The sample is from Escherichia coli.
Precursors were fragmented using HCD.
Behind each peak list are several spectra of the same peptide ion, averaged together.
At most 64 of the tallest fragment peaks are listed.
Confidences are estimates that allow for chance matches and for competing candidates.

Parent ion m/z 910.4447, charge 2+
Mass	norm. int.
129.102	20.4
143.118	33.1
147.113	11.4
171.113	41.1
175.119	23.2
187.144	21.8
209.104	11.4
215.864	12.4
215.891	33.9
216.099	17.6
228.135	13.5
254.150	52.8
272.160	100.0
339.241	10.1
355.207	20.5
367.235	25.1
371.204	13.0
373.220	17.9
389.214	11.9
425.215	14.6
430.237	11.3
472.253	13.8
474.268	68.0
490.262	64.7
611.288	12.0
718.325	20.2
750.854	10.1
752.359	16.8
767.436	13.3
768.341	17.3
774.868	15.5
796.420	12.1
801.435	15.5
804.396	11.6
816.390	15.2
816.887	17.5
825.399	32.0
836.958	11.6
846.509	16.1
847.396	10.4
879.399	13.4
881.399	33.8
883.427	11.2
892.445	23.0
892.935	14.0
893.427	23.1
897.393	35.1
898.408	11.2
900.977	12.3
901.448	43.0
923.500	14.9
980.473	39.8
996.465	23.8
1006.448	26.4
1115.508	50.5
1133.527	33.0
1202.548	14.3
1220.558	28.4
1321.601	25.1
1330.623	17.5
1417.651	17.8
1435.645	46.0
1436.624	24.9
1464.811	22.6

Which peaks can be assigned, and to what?
175.119: y1
373.220: y3
490.262: y4
897.393: y7
996.465: y8
1133.527: y9
1220.558: y10
1321.601: y11
1435.645: y12
718.325: y12 2+
774.868: y13 2+
825.399: y14 2+
171.113: b2
272.160: b3
923.500: b9
1330.623: b12
355.207: y3-H2O
472.253: y4-H2O
1115.508: y9-H2O
1202.548: y10-H2O
1417.651: y12-H2O
816.390: y14-H2O 2+
816.887: y14-NH3 2+
254.150: b3-H2O
367.235: b4-H2O
143.118: a2
901.448: p-H2O 2+
216.099: int NT
228.135: int IN
425.215: int TSHV
898.408: y7 M+1

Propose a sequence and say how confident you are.
GITINTSHVEYDT[Oxidation]PTR
Conf.: almost certain, 99%

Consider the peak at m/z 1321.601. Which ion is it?
Assignment for m/z 1321.601: y11, i.e. the last 11 residues (TSHVEYDTPTR), charge 1+.